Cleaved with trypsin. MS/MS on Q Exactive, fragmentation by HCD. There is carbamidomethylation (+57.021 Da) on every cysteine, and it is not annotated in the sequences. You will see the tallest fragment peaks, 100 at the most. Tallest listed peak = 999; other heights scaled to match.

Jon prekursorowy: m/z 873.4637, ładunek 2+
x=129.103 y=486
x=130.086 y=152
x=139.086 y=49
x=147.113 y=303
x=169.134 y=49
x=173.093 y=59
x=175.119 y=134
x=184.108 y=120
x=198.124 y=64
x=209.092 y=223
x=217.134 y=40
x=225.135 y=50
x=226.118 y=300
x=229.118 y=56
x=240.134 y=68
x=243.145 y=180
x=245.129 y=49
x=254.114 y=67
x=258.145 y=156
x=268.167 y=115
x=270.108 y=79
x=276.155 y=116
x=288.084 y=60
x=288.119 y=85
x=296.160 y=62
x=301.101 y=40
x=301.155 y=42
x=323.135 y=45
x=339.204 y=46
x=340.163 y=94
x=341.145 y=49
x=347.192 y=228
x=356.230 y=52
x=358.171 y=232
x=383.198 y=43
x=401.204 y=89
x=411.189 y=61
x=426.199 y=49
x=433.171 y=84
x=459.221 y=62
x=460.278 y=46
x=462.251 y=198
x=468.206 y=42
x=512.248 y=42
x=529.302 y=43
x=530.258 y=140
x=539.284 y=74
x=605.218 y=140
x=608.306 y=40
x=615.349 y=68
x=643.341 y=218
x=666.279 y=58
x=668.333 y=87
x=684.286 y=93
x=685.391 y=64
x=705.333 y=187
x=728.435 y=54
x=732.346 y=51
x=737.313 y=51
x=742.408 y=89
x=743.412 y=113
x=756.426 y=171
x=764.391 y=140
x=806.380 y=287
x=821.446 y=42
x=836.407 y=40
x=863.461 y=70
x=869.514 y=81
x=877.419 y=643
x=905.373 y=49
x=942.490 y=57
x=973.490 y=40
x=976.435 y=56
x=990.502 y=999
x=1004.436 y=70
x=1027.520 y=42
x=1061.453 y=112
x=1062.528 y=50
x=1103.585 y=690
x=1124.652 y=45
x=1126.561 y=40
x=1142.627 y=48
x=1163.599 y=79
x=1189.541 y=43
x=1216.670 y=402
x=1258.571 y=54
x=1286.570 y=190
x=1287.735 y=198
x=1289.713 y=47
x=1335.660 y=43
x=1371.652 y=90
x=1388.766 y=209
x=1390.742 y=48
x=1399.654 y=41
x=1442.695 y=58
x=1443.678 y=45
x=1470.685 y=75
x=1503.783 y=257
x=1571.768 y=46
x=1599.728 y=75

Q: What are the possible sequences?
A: NKDTALILATGGEGMVR
Match confidence: almost certain

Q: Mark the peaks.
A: internal TA at 173.093; y1 at 175.119; b2-H2O at 225.135; b2-NH3 at 226.118; b2 at 243.145; internal DTA-H2O at 270.108; internal DTA at 288.119; b3-H2O at 340.163; b3-NH3 at 341.145; b3 at 358.171; internal DTAL at 401.204; b4 at 459.221; y4 at 462.251; b5-H2O at 512.248; b5 at 530.258; a6 at 615.349; b6 at 643.341; y7 at 705.333; a7 at 728.435; b7 at 756.426; y8 at 806.380; b8 at 869.514; y9 at 877.419; y10-NH3 at 973.490; y10 at 990.502; y11 at 1103.585; y12 at 1216.670; y14 at 1388.766; y15 at 1503.783

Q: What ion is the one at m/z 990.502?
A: You are looking at y10 at m/z 990.502, which corresponds to the last 10 residues (LATGGEGMVR), charge 1+.